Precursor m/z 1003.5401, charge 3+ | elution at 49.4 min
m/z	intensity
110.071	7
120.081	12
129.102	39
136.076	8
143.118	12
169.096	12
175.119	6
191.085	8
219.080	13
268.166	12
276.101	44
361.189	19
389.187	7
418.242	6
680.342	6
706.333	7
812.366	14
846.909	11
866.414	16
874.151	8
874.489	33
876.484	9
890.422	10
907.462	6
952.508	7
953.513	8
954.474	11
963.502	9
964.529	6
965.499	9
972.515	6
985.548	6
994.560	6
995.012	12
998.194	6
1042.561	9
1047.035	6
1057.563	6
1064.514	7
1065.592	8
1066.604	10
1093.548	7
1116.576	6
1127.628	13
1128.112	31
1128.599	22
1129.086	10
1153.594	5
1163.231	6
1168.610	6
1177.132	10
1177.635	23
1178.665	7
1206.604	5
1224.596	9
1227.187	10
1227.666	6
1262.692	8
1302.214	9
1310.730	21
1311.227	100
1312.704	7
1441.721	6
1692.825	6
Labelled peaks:
- 876.484: y8
- 963.502: y9
- 1042.561: y19 2+
- 1127.628: y21 2+
- 1177.132: y22 2+
- 1310.730: y25 2+
- 219.080: b2
- 276.101: b3
- 389.187: b4
- 1168.610: b12
- 129.102: y1-H2O
- 1302.214: y25-NH3 2+
- 1312.704: b26-H2O 2+
- 191.085: a2
- 361.189: a4
- 268.166: int(GIP)
- 110.071: immonium H
- 136.076: immonium Y
- 1177.635: y22 2+ isotope
Possible peptides:
* SMGIPAVVGLDQALLKVESHSPAILDGYK [fairly high]
Mods: none
Molecular formula: C135H222N34O41S
Precursor mass error: -2.2 ppm
Share of listed intensity explained: 35%
Protein: Phosphoenolpyruvate-protein phosphotransferase (Amuc_1756, B2UML8)
Position in protein: 208-236
Protein's organism: Akkermansia muciniphila
Another precursor seems to contribute: VKSPEELMQVWFDSVGR (2+), giving y1 175.119, y4 418.242, y6 680.342, y7 866.414, y9 1093.548

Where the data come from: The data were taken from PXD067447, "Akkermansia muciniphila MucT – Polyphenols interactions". This sample is of Akkermansia muciniphila ATCC BAA-835 origin. Conditions of this sample: strain: MucT (ATCC BAA-835); material: cells; medium: basal medium; treatment: vehicle control; time: 21 h. Proteins were proteolysed with trypsin. MS/MS on Orbitrap Exploris 480, fragmentation by HCD.